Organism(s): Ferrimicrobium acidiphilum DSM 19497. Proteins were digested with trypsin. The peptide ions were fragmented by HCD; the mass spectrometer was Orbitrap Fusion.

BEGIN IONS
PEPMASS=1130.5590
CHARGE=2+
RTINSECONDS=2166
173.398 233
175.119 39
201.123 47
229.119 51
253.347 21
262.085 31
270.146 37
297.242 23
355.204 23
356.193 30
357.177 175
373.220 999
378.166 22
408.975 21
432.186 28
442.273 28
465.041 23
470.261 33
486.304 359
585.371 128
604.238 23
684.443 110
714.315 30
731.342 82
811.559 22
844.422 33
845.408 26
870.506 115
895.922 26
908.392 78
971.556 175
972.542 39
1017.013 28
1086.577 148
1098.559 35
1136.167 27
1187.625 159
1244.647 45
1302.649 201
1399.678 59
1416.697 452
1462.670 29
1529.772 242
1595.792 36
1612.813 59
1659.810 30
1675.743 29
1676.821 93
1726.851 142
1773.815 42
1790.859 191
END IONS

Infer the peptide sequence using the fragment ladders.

The precursor, m/z 1130.5590 with charge state 2+, has neutral mass 2259.103 Da.

The y-ion series, read from the C-terminus, with a start of 19.018 (water plus a proton):
y1 175.119: +156.101 = R
y3 373.220: +198.101 = a gap that may be P + T (this step gives no order)
y4 486.304: +113.084 = L/I
y5 585.371: +99.067 = V
y6 684.443: +99.072 = V
y 870.506: +186.063 = a gap that may be W, or A + D, or E + G (this step gives no order)
y 971.556: +101.050 = T
y 1086.577: +115.021 = D
y 1187.625: +101.048 = T
y 1302.649: +115.024 = D
y 1416.697: +114.048 = N
y 1529.772: +113.075 = L/I
y 1676.821: +147.049 = M(+15.99)
y 1790.859: +114.038 = N
From the last y ion to the whole peptide (MH+): 469.25 = unidentified residues

b ions read from the N-terminal end; the starting point is a proton (1.007):
b2 229.119: +228.112 = a gap that may be D + L/I, or E + V, or M + P (this step gives no order)
b 357.177: +128.058 = a gap that may be Q, or A + G (this step gives no order)
b 470.261: +113.084 = L/I
b 731.342: +261.081 = a gap that may be C(+57.02) + T, or M(+15.99) + N (this step gives no order)
b 844.422: +113.080 = L/I
b 1675.743: +831.321 = unidentified residues

Reading, N- to C-terminus: [228.112][128.058]LNM[Oxidation]LNDTDT[186.063]VVL[198.101]R (unresolved stretches are given as masses). L = Leu or Ile.

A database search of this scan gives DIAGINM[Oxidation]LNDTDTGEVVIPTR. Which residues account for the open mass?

The gap of 228.112 is DI, calculated 228.111.
The gap of 128.058 is AG, calculated 128.059.
The gap of 186.063 is GE, calculated 186.064.
The gap of 198.101 is PT, calculated 198.100.
Peptide mass: 2259.105 Da (calculated).

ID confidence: 99%
Fragment matches: [(373.220, "y3"), (1416.697, "y13"), (486.304, "y4"), (1529.772, "y14"), (1302.649, "y12"), (1790.859, "y16"), (971.556, "y9"), (357.177, "b4"), (1187.625, "y11"), (1086.577, "y10"), (1726.851, "y16-CH4SO"), (585.371, "y5"), (870.506, "y8"), (684.443, "y6"), (1676.821, "y15"), (731.342, "b7"), (1399.678, "y13-NH3"), (1612.813, "y15-CH4SO"), (229.119, "b2"), (201.123, "a2"), (1773.815, "y16-NH3"), (175.119, "y1"), (1098.559, "prec-CH4SO++"), (470.261, "b5"), (844.422, "b8"), (262.085, "internal NM[Oxidation]"), (356.193, "y3-NH3"), (714.315, "b7-NH3"), (1675.743, "b16"), (355.204, "y3-H2O")]